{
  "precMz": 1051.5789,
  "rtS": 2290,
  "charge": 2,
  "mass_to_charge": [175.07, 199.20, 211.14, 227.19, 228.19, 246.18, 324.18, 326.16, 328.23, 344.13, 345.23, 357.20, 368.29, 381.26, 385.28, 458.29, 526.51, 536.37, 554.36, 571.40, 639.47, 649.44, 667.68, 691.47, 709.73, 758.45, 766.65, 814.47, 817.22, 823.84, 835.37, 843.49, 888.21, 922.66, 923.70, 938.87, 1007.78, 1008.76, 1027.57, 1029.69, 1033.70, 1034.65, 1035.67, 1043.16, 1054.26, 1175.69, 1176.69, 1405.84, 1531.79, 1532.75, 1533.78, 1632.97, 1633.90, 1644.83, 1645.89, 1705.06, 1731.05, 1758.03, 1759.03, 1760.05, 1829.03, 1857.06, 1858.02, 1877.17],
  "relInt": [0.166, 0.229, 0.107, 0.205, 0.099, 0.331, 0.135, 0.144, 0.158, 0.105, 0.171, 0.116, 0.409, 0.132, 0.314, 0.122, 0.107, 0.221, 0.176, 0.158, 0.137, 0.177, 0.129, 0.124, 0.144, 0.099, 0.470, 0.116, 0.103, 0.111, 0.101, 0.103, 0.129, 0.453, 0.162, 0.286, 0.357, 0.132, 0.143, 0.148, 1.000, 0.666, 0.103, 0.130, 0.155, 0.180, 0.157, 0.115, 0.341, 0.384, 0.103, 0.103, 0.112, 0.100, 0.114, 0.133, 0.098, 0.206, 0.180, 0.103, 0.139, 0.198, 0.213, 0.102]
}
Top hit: LITAANLDDFREGDILVVK
Match confidence: high
PTMs: none
Intensity explained: 36%
Bonds covered: 9 of 18
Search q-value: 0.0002
Residues whose order the peaks leave open: N6-L7, F10-D14, V18-K19
Fragment ions:
766.65	b14++
1532.75	b14 isotope
1531.79	b14
246.18	y2
199.20	a2
227.19	b2
1857.06	b17
1175.69	y10
554.36	y5-NH3
345.23	y3
571.40	y5
328.23	b3
1176.69	y10 isotope
1829.03	a17
381.26	b4-H2O
888.21	y16++
458.29	y4
1405.84	y12
1645.89	b15 isotope
1633.90	y14 isotope
817.22	y14++
843.49	y15-H2O++
1632.97	y14
1644.83	b15

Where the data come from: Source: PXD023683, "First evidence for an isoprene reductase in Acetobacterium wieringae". The digesting enzyme was trypsin. Spectra were acquired by HCD fragmentation; the instrument was Orbitrap Fusion Lumos. Fragment m/z values are accurate only to about 0.5.